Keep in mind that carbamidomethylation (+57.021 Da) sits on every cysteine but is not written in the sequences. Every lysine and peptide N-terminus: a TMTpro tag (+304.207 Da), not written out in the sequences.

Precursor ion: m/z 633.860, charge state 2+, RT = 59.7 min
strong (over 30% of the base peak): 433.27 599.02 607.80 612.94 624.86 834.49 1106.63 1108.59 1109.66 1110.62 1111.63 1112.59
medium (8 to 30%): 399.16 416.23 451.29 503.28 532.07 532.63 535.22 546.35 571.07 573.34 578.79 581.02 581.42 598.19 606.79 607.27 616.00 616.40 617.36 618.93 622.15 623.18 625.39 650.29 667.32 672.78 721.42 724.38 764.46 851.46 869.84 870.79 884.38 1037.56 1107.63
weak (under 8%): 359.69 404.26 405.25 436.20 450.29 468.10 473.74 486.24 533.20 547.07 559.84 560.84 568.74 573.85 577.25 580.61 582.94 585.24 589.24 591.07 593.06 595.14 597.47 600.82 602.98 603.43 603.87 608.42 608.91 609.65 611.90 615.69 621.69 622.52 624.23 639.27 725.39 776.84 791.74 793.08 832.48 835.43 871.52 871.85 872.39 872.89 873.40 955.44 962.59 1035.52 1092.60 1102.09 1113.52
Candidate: QLAFSPSGR, 99%
Modified residues: only the fixed ones
Elemental formula: C50[13C]7H92N14[15N]2O16
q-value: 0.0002
Organism: Streptomyces formicae
Observed mass: 1265.705 Da
Explained peaks:
399.16: y4-NH3+
405.25: a1+
416.23: y4+
433.27: b1+
486.24: y5-NH3+
503.28: y5+
546.35: b2+
617.36: b3+
624.86: prec-H2O++
650.29: y6+
721.42: y7+
764.46: b4+
834.49: y8+
835.43: y8+ M+1
851.46: b5+
1035.52: b7+
1092.60: b8+

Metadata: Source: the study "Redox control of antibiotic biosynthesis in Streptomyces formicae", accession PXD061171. The sample was taken from Streptomyces formicae. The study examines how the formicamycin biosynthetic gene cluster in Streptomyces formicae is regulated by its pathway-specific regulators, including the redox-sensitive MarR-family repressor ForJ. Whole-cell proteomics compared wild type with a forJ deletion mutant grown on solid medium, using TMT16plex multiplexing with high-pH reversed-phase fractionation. Sample conditions: material: whole-cell biomass; medium: SFM agar; time: 5 days growth. For digestion, trypsin was used. Mass spectrometer: Orbitrap Eclipse. Fragmentation method: CID. Fragments were measured at unit resolution, so match them within 0.5 m/z.